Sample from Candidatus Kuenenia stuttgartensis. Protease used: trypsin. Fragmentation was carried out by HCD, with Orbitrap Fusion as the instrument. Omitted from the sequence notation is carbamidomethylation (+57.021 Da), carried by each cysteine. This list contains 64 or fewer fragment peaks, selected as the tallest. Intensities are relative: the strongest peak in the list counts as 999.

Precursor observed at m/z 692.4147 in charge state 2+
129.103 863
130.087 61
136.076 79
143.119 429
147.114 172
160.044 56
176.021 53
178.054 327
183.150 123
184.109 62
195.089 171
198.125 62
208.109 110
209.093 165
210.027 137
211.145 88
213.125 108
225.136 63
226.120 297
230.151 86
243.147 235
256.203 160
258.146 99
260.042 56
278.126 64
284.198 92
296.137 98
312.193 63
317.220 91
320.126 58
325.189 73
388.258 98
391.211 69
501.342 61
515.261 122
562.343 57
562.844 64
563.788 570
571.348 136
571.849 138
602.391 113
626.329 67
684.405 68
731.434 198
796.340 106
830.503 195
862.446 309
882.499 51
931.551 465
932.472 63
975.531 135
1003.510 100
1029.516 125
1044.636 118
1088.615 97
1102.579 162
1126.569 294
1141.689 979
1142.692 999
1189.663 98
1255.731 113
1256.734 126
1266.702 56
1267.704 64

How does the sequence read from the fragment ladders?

Neutral precursor mass: 1382.815 Da, from m/z 692.4147 at charge 2+.

In the y series, reading runs from the C-terminus and begins at water plus a proton (19.018):
y1 147.114: +128.096 = K
y3 317.220: +170.106 = maybe A + V, or G + L/I; order not shown
y4 388.258: +71.038 = A
y5 501.342: +113.084 = L/I
y6 602.391: +101.049 = T
y7 731.434: +129.043 = E
y8 830.503: +99.069 = V
y9 931.551: +101.048 = T
y10 1044.636: +113.085 = L/I
y11 1141.689: +97.053 = P
y12 1255.731: +114.042 = N
Difference between MH+ and the last y ion: 128.09 = K

Together the steps give KNPLTVETLA<170.106>K, with each open stretch written as its mass. L is written for L/I.

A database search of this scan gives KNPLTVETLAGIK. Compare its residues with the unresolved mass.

The gap of 170.106 is GI, calculated 170.106.
Peptide mass: 1382.813 Da (calculated).

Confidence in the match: high
Interpreted peaks: 129.10: y1-H2O, 130.09: y1-NH3, 147.11: y1, 225.14: b2-H2O, 226.12: b2-NH3, 243.15: b2, 312.19: internal-PLT, 317.22: y3, 325.19: internal-NPL, 388.26: y4, 501.34: y5, 562.34: y11-H2O++, 562.84: y11-H2O++ isotope, 571.35: y11++, 571.85: y11++ isotope, 602.39: y6, 731.43: y7, 830.50: y8, 931.55: y9, 1044.64: y10, 1141.69: y11, 1142.69: y11 isotope, 1255.73: y12, 1256.73: y12 isotope